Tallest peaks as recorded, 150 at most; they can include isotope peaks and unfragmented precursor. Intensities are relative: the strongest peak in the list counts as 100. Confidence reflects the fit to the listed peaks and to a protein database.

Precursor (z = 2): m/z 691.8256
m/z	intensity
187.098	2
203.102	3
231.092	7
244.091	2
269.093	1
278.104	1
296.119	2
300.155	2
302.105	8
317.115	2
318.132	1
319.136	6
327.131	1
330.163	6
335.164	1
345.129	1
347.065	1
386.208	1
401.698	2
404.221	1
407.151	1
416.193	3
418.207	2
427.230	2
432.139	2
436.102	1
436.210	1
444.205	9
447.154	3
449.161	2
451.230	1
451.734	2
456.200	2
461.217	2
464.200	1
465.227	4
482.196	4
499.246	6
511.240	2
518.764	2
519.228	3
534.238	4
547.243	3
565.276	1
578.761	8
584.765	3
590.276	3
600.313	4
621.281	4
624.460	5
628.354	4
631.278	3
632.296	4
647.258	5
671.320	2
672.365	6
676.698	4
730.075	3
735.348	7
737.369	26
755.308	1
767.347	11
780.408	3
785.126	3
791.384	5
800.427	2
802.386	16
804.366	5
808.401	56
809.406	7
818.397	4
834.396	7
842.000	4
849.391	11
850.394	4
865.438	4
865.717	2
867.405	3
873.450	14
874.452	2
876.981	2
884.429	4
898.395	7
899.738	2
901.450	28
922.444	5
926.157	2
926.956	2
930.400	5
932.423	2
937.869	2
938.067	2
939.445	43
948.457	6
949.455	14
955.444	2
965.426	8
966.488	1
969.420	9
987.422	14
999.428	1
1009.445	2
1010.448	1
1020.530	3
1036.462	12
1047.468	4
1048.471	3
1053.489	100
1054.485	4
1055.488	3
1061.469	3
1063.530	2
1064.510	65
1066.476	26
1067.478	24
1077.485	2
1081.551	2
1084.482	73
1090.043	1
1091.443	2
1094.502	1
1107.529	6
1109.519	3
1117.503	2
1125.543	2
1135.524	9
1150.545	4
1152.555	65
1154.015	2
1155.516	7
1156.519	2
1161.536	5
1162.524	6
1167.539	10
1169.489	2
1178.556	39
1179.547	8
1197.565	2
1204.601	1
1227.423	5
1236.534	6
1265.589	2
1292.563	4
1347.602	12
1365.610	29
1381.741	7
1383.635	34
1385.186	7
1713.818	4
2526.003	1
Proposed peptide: TEVNMARVYNW (confidence 0.99)
Modifications: none
Calculated mass: 1381.6449 Da
From protein: Prefoldin subunit 3 (VBP1, P61758)
Protein positions: 172-182
Protein's organism: Homo sapiens
Stretches of unproven order: T1-E2
Assignments: 1053.489 y8 | 1064.510 b9 | 1152.555 y9 | 808.401 y6 | 939.445 y7 | 1178.556 b10 | 901.450 b8 | 737.369 y5 | 802.386 b7 | 873.450 a8 | 1036.462 y8-NH3 | 1135.524 y9-NH3 | 444.205 b4 | 1179.547 b10 M+1 | 231.092 b2 | 809.406 y6 M+1 | 1162.524 b10-NH3 M+1 | 330.163 b3 | 319.136 y2 | 1161.536 b10-NH3 | 791.384 y6-NH3 | 632.296 y10-H2O++ | 884.429 b8-NH3 | 1054.485 y8 M+1 | 1150.545 a10 | 482.196 y3 | 203.102 a2 | 1055.488 y8 M+2 | 416.193 int VNMA | 874.452 a8 M+1 | 401.698 b7++ | 451.230 b8++

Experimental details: The specimen is from Homo sapiens. Experimental condition: material: pleural effusion cells; clinical group: epithelioid malignant pleural mesothelioma; extract: HLA class I peptides (W6/32 immunoprecipitation). Protease digestion: not performed. The experiment used Bruker Daltonics timsTOF series as its mass spectrometer.